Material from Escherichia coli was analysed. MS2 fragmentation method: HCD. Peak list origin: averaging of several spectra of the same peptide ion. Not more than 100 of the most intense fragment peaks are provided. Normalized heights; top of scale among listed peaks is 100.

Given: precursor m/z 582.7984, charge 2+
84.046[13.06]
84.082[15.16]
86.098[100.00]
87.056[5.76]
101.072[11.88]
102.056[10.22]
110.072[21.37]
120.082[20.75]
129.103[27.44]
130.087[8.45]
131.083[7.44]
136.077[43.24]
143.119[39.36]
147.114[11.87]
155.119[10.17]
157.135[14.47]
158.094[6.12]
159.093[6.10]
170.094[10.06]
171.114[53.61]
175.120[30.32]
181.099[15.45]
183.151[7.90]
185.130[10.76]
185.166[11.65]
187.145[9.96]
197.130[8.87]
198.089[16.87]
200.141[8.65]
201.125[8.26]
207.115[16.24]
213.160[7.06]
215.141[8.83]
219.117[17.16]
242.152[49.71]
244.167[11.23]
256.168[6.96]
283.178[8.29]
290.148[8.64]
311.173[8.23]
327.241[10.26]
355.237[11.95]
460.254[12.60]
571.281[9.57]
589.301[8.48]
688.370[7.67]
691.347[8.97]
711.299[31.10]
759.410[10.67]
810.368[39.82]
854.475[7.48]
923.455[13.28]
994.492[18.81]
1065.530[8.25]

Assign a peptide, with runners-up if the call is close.
VAALVEYEDR [confident]

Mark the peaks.
immonium E-H2O 84.046; immonium L/I 86.098; immonium E 102.056; immonium Y 136.077; a(2) 143.119; internal AL-CO 157.135; y(1)-NH3 158.094; b(2) 171.114; y(1) 175.120; internal AL 185.130; internal LV-CO 185.166; internal LV 213.160; b(3) 242.152; internal AAL 256.168; y(2) 290.148; a(4) 327.241; b(4) 355.237; y(5) 711.299; y(6) 810.368; y(7) 923.455; y(8) 994.492; y(9) 1065.530

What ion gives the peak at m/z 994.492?
At m/z 994.492: y(8), corresponding to the last 8 residues (ALVEYEDR), charge 1+.